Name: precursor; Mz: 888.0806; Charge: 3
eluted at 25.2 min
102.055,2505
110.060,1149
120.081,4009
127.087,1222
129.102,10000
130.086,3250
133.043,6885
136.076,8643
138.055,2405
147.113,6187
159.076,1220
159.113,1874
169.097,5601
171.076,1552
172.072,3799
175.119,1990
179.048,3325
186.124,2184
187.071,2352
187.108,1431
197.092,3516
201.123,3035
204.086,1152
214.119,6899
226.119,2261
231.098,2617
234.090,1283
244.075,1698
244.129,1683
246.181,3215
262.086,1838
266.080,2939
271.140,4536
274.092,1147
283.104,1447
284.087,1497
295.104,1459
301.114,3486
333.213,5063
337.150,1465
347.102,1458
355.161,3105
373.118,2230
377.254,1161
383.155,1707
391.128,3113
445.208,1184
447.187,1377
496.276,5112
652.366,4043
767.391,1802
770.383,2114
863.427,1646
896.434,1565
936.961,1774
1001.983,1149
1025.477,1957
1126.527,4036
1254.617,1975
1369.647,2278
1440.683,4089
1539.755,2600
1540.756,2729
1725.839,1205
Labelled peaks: y1-H2O = 129.102, Y immonium = 136.076, b2 = 214.119, C(cam) immonium = 133.043, y1 = 147.113, internal-SV-H2O = 169.097, y4 = 496.276, y3 = 333.213, b3 = 271.140, y13 = 1440.683, y6 = 652.366, y10 = 1126.527, F immonium = 120.081, internal-NG = 172.072, b2-NH3 = 197.092, internal-NGE = 301.114, y1-NH3 = 130.086, y2 = 246.181, internal-EC[Carbamidomethyl]T = 391.128, y14 13C = 1540.756, internal-TE = 231.098, y14 = 1539.755, E immonium = 102.055, internal-GE = 187.071, y12 = 1369.647, internal-EC[Carbamidomethyl]T-H2O = 373.118, a2 = 186.124, y14^2 = 770.383, y11 = 1254.617, y9 = 1025.477, internal-SV-CO = 159.113, internal-C[Carbamidomethyl]T = 262.086, y7 = 767.391, y17^2 = 936.961, b4-NH3 = 383.155, internal-C[Carbamidomethyl]T-H2O = 244.075, internal-DK = 244.129, y16^2 = 863.427, y8 = 896.434, internal-GEC[Carbamidomethyl] = 347.102, internal-NGE-H2O = 283.104, internal-SV = 187.108, internal-C[Carbamidomethyl]T-CO = 234.090, internal-GE-CO = 159.076, y16 = 1725.839
Best hit: VNGEC[Carbamidomethyl]TEFSVVADKTEEDGVYSVK
Chance of being right: 0.99
Bond coverage: 17 of 23 | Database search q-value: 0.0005

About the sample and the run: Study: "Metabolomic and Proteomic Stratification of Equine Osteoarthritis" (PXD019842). Biological source: Equus caballus. Synovial fluid treated with hyaluronidase and filtered; native or ProteoMiner-depleted; trypsin (plus Lys-C for depleted) digestion; nanoLC Q Exactive, 60, 90 or 120 min gradients. Proteins were subjected to digestion with trypsin. Which instrument? Q Exactive.